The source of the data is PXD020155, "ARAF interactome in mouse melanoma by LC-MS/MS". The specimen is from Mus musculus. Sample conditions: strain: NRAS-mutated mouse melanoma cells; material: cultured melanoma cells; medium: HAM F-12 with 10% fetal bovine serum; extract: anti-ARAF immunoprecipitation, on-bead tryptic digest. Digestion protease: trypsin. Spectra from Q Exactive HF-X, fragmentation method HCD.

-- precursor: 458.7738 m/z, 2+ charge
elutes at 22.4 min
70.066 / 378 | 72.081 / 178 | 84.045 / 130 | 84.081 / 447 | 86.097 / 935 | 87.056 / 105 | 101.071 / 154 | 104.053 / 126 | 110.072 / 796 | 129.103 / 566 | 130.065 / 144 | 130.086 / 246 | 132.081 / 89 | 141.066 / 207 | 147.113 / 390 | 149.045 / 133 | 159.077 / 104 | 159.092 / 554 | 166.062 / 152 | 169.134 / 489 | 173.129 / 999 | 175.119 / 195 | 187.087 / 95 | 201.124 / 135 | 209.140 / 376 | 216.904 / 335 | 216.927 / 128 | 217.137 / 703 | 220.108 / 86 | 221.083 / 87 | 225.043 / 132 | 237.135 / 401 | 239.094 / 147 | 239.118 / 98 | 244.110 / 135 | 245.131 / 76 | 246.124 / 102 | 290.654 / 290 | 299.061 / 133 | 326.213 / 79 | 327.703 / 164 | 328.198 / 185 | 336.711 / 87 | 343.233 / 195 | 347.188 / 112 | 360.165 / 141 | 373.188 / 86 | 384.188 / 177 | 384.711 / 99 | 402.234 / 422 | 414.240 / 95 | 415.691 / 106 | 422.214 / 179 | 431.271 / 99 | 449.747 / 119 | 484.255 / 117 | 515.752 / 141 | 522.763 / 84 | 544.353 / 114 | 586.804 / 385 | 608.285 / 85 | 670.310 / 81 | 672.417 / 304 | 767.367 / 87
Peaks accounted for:
84.045,immonium Q-NH3
84.081,immonium K-NH3
86.097,immonium L/I
101.071,immonium Q
104.053,immonium M
129.103,y1-H2O
130.086,y1-NH3
147.113,y1
217.137,a2
245.131,b2
328.198,y5-NH3++
336.711,y5++
373.188,b3
402.234,y6++
414.240,y3-NH3
431.271,y3
544.353,y4
672.417,y5
Proposed peptide: IMQLQRK, probability 0.95
Molecular formula: C39H73N13O10S
Share of listed intensity explained: 35%
Bond coverage: 5 of 6
From protein: Unconventional myosin-Va (Myo5a, Q99104)
Taxon: Mus musculus
Residues the ladder does not order: Q5-R6